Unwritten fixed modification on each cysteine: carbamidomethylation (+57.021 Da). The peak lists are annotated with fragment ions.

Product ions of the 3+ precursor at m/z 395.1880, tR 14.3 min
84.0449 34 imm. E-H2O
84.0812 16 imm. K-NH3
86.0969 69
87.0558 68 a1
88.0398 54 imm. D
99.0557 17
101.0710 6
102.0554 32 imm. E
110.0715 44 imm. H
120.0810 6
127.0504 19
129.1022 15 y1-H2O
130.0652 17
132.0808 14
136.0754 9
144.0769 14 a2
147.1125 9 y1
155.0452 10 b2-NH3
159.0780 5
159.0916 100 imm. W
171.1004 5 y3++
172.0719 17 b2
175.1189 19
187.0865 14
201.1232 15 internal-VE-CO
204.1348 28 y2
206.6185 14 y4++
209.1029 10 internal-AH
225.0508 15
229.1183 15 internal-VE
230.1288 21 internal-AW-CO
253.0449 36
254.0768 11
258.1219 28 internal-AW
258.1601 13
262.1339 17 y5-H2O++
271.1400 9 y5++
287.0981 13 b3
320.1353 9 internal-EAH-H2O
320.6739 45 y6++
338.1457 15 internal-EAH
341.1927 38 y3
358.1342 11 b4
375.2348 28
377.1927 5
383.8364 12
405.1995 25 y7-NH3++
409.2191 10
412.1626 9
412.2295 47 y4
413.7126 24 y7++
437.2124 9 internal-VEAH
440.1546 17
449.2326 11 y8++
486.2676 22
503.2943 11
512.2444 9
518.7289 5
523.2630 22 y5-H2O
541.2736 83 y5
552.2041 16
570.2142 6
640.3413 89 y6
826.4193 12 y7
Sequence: NGDAWVEAHGK
ID confidence: 99%
Lower-ranked matches: none in contention
Mods: none
Molecular formula: C51H74N16O17
Calculated monoisotopic mass: 1182.5418 Da
Precursor mass error: +0.3 ppm
Backbone bonds with an ion: 9 of 10
Protein's organism: Homo sapiens
Neutral mass: 1182.542 Da

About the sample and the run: The origin of the sample is Homo sapiens. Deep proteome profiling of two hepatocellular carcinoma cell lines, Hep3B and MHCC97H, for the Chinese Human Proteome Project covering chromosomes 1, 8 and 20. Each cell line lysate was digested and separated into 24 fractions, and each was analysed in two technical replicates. Recorded for this sample: run type: fraction series; strain: Hep3B; material: cells; health: hepatocellular carcinoma; method: Q Exactive, data-dependent LC-MS/MS; fraction: fraction 18. These are HCD spectra.